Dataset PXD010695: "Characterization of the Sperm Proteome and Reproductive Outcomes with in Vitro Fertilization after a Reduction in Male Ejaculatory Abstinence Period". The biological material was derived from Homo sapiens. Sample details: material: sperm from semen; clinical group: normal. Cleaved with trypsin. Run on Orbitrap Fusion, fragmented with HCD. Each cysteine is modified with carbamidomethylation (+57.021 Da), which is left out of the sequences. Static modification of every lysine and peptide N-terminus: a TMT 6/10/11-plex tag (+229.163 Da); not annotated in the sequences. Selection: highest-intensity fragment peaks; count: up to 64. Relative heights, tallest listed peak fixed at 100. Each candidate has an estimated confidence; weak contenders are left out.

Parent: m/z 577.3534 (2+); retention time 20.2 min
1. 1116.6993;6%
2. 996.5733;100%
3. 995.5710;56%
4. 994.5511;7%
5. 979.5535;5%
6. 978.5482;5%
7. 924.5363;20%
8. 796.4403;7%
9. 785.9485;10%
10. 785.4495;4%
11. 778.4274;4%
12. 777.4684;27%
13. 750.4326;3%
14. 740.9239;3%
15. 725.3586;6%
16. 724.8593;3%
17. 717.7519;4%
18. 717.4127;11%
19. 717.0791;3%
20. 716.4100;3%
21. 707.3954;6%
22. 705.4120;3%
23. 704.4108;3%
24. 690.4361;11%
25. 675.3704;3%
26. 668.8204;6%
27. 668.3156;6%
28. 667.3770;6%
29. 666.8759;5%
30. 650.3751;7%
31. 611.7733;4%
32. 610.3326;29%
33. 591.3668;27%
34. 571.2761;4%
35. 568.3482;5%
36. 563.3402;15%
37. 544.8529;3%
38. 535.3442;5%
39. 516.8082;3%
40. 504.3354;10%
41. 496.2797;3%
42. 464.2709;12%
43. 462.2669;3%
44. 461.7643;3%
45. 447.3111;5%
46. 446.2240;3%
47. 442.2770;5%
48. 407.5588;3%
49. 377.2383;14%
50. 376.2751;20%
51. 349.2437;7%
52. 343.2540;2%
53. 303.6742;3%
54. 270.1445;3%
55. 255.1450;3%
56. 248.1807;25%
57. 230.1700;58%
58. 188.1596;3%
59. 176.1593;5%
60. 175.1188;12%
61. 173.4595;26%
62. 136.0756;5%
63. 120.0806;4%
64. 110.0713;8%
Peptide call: FSVSGAK
ID confidence: 99%
Modified residues: only the fixed ones; Formula: C47[13C]8H90N10[15N]2O14; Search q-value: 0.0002; Measured neutral mass: 1152.692 Da
Fragment assignments:
| m/z | ion |
|---|---|
| 376.2751 | y1 +K |
| 447.3111 | y2 +A |
| 504.3354 | y3 +G |
| 591.3668 | y4 +S |
| 690.4361 | y5 +V |
| 777.4684 | y6 +S |
| 377.2383 | b1 +F |
| 464.2709 | b2 +S |
| 563.3402 | b3 +V |
| 650.3751 | b4 +S |
| 707.3954 | b5 +G |
| 778.4274 | b6 +A |
| 349.2437 | a1 |
| 535.3442 | a3 |
| 750.4326 | a6 |
| 568.3482 | precursor-H2O++ |
| 120.0806 | imm(F) |
| 230.1700 | whole tag |